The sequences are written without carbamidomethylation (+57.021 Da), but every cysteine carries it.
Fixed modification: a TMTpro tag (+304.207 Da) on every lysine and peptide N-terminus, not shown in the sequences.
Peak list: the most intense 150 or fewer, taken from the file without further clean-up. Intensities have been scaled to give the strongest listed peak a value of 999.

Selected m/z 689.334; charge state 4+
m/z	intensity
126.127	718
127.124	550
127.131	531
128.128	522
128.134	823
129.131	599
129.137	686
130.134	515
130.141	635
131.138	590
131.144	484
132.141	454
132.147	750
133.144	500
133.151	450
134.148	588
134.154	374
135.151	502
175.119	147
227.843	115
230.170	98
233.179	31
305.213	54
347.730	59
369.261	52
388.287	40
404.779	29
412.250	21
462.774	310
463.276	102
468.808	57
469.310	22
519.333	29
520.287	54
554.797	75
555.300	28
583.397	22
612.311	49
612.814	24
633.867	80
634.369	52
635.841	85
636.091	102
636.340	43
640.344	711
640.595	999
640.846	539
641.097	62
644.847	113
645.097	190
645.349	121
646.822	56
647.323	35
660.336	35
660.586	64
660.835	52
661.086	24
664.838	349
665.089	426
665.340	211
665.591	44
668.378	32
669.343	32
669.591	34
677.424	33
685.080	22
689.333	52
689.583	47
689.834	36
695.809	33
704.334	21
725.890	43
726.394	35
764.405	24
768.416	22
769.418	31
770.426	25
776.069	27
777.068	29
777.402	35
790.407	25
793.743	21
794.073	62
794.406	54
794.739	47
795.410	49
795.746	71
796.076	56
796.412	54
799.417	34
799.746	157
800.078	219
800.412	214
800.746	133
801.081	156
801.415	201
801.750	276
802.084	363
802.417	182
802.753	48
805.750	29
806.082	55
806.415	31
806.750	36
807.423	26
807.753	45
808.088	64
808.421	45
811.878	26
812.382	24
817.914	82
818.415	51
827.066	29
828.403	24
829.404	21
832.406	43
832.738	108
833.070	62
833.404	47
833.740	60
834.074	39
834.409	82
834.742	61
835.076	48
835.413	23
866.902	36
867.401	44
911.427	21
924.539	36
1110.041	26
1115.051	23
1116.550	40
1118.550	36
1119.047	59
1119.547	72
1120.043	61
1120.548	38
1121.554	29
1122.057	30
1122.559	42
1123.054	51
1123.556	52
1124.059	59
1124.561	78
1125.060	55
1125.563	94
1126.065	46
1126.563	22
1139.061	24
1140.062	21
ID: KAQTNDS[Phospho]DS[Phospho]DTESKR, very strong
Modified residues: phosphorylation on S7 and phosphorylation on S9
Chemical formula: C88[13C]21H185N25[15N]6O46P2
Explained intensity: 61%
Bond coverage: 10 of 14
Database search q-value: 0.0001
Protein match: Chromodomain-helicase-DNA-binding protein 2 (CHD2, O14647)
Order taken from the database: N5-D6, S7-S9, S13-K14
Fragment matches: 175.119 [y1], 347.730 [y3 2+], 412.250 [y4 2+], 924.539 [y5], 462.774 [y5 2+], 520.287 [y6 2+], 369.261 [b1 2+], 404.779 [b2 2+], 468.808 [b3 2+], 519.333 [b4 2+], 633.867 [b6 2+], 677.424 [y3-NH3], 554.797 [y7-H3PO4 2+], 612.311 [y8-H3PO4 2+], 695.809 [y9-H3PO4 2+], 668.378 [b7-H3PO4 2+], 725.890 [b8-H3PO4 2+], 866.902 [b10-H3PO4 2+], 664.838 [parent-H3PO4 4+], 685.080 [parent-NH3 4+], 689.333 [parent 4+], 305.213 [intact tag], 126.127 [reporter ion], 127.124 [reporter ion], 127.131 [reporter ion], 128.128 [reporter ion], 128.134 [reporter ion], 129.131 [reporter ion], 129.137 [reporter ion], 130.134 [reporter ion], 130.141 [reporter ion], 131.138 [reporter ion], 131.144 [reporter ion], 132.141 [reporter ion], 132.147 [reporter ion], 133.144 [reporter ion], 133.151 [reporter ion], 134.148 [reporter ion], 134.154 [reporter ion], 135.151 [reporter ion], 463.276 [y5 2+ M+1], 469.310 [b3 2+ M+1], 555.300 [y7-H3PO4 2+ M+1], 612.814 [y8-H3PO4 2+ M+1], 634.369 [b6 2+ M+1], 665.089 [parent-H3PO4 4+ M+1], 665.340 [parent-H3PO4 4+ M+2], 665.591 [parent-H3PO4 4+ M+3], 689.583 [parent 4+ M+1], 689.834 [parent 4+ M+2], 726.394 [b8-H3PO4 2+ M+1], 867.401 [b10-H3PO4 2+ M+1]

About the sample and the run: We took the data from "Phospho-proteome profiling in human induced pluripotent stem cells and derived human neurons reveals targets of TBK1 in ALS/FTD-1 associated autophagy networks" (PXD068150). The biological material was derived from Homo sapiens. Enzymatic digestion was performed using trypsin. Fragmentation mode: HCD.